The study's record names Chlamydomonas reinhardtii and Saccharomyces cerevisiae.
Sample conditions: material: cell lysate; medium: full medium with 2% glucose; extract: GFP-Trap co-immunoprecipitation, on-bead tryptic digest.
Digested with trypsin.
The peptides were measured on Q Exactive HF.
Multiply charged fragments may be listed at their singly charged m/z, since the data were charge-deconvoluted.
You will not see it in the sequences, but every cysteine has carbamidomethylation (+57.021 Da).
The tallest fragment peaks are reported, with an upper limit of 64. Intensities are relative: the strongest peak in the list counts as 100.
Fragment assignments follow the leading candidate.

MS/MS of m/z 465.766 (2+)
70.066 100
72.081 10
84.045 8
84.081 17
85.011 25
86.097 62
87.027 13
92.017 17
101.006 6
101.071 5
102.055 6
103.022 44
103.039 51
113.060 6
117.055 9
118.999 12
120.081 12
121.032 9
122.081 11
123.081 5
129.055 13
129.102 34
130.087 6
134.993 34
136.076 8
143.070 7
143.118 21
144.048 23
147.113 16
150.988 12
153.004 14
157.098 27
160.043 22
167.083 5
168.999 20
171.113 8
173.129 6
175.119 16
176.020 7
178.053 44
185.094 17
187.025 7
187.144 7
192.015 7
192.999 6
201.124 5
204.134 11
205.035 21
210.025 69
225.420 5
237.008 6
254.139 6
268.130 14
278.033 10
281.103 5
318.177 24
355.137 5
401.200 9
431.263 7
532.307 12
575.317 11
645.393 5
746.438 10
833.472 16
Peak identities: 70.066 (imm P) | 86.097 (imm L/I) | 129.102 (y(1)-H2O) | 157.098 (a(2)) | 318.177 (y(3)) | 185.094 (b(2)) | 84.081 (imm K-NH3) | 833.472 (y(8)) | 147.113 (y(1)) | 268.130 (b(3)-H2O) | 532.307 (y(5)) | 204.134 (y(2)) | 746.438 (y(7)) | 431.263 (y(4)) | 130.087 (y(1)-NH3) | 167.083 (b(2)-H2O) | 645.393 (y(6))
Suggested sequence: PSTLTINGK
Estimated probability: 99%
Modifications: none
Chemical formula: C40H71N11O14
Calculated mass: 929.5182 Da
Share of listed intensity explained: 36%
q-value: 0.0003
Protein match: Glutamate--tRNA ligase, cytoplasmic (GUS1, P46655)
Neutral mass: 929.517 Da
Order not fixed by the main ion series: none